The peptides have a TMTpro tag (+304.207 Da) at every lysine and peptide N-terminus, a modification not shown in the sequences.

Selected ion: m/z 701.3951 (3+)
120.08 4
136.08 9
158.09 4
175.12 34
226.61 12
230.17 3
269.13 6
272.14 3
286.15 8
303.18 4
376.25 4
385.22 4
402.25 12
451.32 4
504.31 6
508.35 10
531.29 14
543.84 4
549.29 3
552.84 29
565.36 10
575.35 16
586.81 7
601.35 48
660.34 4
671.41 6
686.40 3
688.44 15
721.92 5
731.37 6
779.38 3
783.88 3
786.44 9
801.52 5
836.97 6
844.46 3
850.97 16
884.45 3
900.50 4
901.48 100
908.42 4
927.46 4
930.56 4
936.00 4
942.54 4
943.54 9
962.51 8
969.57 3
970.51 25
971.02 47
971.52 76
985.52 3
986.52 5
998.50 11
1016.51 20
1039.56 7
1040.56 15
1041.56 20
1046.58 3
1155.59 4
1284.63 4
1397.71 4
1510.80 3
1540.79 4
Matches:
  AQALLERDGLAEEVQR, probability 99%
Modified residues: only the fixed ones
Molecular formula: C83[13C]7H153N25[15N]2O30
Error: +8.7 ppm
Explained intensity: 54%
Bond coverage: 15 of 15
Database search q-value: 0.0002
Protein: Alpha-internexin (Ina, P46660)
Organism: Mus musculus
Residues whose order the peaks leave open: none
Fragment assignments:
158.09 y1-NH3
175.12 y1
272.14 internal RD
286.15 y2-NH3
303.18 y2
376.25 b1
385.22 y3-NH3
402.25 y3
504.31 b2
531.29 y4
543.84 b7^2
575.35 b3
586.81 y10^2
601.35 b8^2
660.34 y5
671.41 b4-NH3
686.40 b10^2
688.44 b4
721.92 b11^2
731.37 y6
786.44 b12^2
801.52 b5
844.46 y7
850.97 b13^2
884.45 y8-NH3
900.50 b14^2
901.48 y8
930.56 b6
998.50 y9-H2O
1016.51 y9
1155.59 y10-NH3
1284.63 y11-NH3
1397.71 y12-NH3
1510.80 y13-NH3

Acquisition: Organism: Mus musculus. Recorded for this sample: run type: fraction series; material: neocortex; fraction: basic pH fraction 54. The digestion used trypsin. MS instrument: Orbitrap Exploris 480 | fragmentation: HCD.